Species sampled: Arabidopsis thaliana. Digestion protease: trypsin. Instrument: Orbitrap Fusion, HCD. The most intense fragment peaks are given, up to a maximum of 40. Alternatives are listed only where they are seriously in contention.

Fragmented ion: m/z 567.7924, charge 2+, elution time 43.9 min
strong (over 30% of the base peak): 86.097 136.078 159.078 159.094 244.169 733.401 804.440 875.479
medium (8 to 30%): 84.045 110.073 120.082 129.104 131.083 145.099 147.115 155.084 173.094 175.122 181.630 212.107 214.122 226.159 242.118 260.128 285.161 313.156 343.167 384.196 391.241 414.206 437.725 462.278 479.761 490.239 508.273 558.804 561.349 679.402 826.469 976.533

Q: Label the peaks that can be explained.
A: 147.115 -> y1 +K; 244.169 -> y2 +P; 391.241 -> y3 +F; 462.278 -> y4 +A; 561.349 -> y5 +V; 733.401 -> y7 +GD; 804.440 -> y8 +A; 875.479 -> y9 +A; 976.533 -> y10 +T; 159.078 -> b2 +TG; 260.128 -> b3 +T; 129.104 -> y1-H2O; 226.159 -> y2-H2O; 479.761 -> y10-H2O++; 508.273 -> y11-H2O++; 242.118 -> b3-H2O; 313.156 -> b4-H2O; 384.196 -> b5-H2O; 131.083 -> a2; 145.099 -> int TA-CO; 155.084 -> int TA-H2O; 173.094 -> int TA; 343.167 -> int AGDV; 120.082 -> F immonium

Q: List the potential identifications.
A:
- TGTAAGDVAFPK: firm, 99%